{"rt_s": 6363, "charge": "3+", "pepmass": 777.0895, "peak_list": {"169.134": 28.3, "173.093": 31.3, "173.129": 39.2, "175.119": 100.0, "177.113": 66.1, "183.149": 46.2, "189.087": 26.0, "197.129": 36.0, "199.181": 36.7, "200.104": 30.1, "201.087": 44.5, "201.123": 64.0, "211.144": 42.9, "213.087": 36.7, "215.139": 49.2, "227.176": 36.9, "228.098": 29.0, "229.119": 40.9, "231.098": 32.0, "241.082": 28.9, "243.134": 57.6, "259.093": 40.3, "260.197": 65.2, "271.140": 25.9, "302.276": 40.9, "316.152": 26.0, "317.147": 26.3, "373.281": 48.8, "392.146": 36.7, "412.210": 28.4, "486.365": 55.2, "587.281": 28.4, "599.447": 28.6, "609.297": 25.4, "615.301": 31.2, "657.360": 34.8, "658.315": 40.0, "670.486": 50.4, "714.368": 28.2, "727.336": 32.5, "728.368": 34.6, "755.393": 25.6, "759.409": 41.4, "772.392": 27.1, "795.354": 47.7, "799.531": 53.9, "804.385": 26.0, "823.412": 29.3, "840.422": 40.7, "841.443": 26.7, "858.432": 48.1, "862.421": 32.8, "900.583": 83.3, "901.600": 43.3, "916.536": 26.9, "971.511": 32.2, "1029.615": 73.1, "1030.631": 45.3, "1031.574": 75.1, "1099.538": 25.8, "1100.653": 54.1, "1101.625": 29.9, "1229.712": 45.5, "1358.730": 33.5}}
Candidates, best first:
1) STGAAQAASLLEEAETEALLILK (almost certain)
PTMs: none | Precursor mass error: +1.8 ppm | Explained intensity: 37% | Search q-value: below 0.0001 | Precursor neutral mass: 2328.247 Da | Stretches of unproven order: S1-T2, G3-A4, A5-A7, S9-L10, L22-K23
Peak annotations: 900.58 is y(8); 1029.62 is y(9); 260.20 is y(2); 486.37 is y(4); 1100.65 is y(10); 799.53 is y(7); 670.49 is y(6); 373.28 is y(3); 858.43 is b(10); 1229.71 is y(11); 840.42 is b(10)-H2O; 658.32 is b(8); 1358.73 is y(12); 727.34 is b(9)-H2O; 971.51 is b(11); 200.10 is internal GAA; 228.10 is b(3)-H2O; 599.45 is y(5); 587.28 is b(7); 317.15 is b(4); 189.09 is b(2); 271.14 is internal AAQ

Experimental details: The sample was sourced from Ectocarpus siliculosus. Experimental condition: strain: Ec32; material: histones from isolated nuclei; extract: acid-extracted histones, SDS-PAGE gel band, protease digest. The enzyme used for digestion was trypsin. The instrument in this experiment was Q Exactive HF-X; ions were fragmented by HCD.